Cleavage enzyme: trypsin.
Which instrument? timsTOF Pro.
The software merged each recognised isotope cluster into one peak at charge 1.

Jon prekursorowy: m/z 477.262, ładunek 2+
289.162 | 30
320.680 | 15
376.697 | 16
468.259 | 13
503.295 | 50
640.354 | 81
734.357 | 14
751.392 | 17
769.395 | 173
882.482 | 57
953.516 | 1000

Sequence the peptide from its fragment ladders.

Charge 2+ and m/z 477.262 put the neutral mass of the precursor at 952.509 Da.

y ladder as read from the C-terminus, with water plus a proton (19.018) as the base:
y2 289.162: +270.144 = maybe N + R; order not shown
y? 503.295: +214.133 = maybe L/I + T; order not shown
y? 640.354: +137.059 = H
y? 769.395: +129.041 = E
y? 882.482: +113.087 = L/I
From the last y ion up to MH+: 71.03 = A

Together the steps give ALEH{214.133}{270.144}, with each open stretch written as its mass. Read L as L or I.

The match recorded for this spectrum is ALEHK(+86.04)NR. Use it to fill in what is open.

K(+86.04) accounts for the 214.133 gap (calc. 214.132).
NR accounts for the 270.144 gap (calc. 270.144).
Its calculated mass is 952.509 Da, and the precursor gives 952.509.

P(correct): 90%
Ion assignments:
  289.162 y2
  320.680 y4 2+
  468.259 precursor-H2O 2+
  503.295 y3
  640.354 y4
  751.392 y5-H2O
  769.395 y5
  882.482 y6
  953.516 precursor